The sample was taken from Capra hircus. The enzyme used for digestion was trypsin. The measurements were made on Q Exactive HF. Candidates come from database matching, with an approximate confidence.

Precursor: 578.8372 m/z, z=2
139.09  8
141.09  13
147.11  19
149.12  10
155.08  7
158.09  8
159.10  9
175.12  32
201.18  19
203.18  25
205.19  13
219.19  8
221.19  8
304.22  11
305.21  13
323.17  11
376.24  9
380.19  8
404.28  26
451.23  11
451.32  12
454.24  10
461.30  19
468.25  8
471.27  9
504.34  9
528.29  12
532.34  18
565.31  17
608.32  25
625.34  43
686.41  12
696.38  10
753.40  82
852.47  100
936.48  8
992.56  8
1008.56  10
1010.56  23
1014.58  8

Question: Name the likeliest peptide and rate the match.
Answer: [+304.2054]-VGAPGPAGAR
Estimated probability: 0.99
Lower-ranked matches: n/a

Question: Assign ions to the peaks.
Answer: int(PG) 155.08 | y1-17 158.09 | y1 175.12 | int(APGP) 323.17 | int(PGPAG) 380.19 | b1 404.28 | int(PGPAGA) 451.23 | y5-17 454.24 | b2 461.30 | y5 471.27 | a3 504.34 | y6 528.29 | b3 532.34 | y7-17 608.32 | y7 625.34 | b5 686.41 | y8 696.38 | y9 753.40

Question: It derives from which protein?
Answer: Collagen type I alpha 2 chain (COL1A2, A0A452G3V6), residues 111 to 120; it is shared, with other genes numbering 3.

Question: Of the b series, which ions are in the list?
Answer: b1, b2, b3 and b5.

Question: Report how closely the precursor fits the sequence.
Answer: The expected m/z is 578.8406, making the error -5.9 ppm.

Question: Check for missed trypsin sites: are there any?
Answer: None were missed.